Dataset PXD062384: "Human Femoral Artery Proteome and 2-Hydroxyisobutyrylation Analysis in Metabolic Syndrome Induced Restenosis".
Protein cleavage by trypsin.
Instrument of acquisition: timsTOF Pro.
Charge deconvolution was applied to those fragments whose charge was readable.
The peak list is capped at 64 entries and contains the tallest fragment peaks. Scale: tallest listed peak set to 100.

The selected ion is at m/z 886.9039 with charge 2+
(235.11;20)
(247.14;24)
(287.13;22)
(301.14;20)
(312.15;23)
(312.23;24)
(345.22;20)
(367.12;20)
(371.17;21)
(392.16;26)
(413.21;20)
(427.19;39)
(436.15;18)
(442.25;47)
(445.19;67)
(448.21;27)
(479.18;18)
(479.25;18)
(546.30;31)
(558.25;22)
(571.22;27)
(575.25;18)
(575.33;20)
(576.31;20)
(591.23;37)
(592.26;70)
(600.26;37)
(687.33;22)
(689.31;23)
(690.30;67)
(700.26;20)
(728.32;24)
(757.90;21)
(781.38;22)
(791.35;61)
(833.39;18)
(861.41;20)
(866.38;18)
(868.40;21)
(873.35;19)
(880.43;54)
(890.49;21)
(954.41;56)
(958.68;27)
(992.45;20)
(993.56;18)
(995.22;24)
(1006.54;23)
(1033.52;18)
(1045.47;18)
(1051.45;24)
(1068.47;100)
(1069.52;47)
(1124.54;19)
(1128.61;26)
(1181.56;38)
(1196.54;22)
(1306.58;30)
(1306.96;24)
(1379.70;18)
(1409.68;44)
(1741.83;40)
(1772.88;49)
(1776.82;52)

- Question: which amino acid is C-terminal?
  Residue: arginine (R).

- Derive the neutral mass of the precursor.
  Subtract 1.00728 from the m/z and multiply the result by 2: 1771.793 Da.

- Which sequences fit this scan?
  DTIDFLNYTVN[Deamidated]GDER - high, 85%; alternatively another sequence or form - very low, 15%

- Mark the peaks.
  591.23 is y5+, 690.30 is y6+ +V, 791.35 is y7+ +T, 954.41 is y8+ +Y, 1068.47 is y9+ +N, 1181.56 is y10+ +L, 445.19 is b4+, 592.26 is b5+ +F, 287.13 is y2-NH3+, 312.15 is b3-H2O+, 427.19 is b4-H2O+, 687.33 is b6-H2O+

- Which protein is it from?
  Epidermal growth factor receptor kinase substrate 8 (EPS8, Q12929), residues 389 to 403.

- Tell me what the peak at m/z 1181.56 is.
  The m/z 1181.56 peak is y10+, meaning the last 10 residues (LNYTVNGDER), charge 1+.

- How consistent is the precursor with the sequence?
  Computed m/z 886.9023, giving +1.8 ppm error.

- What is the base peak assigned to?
  The signal at m/z 1068.47 is annotated y9+: the last 9 residues (NYTVNGDER), charge 1+.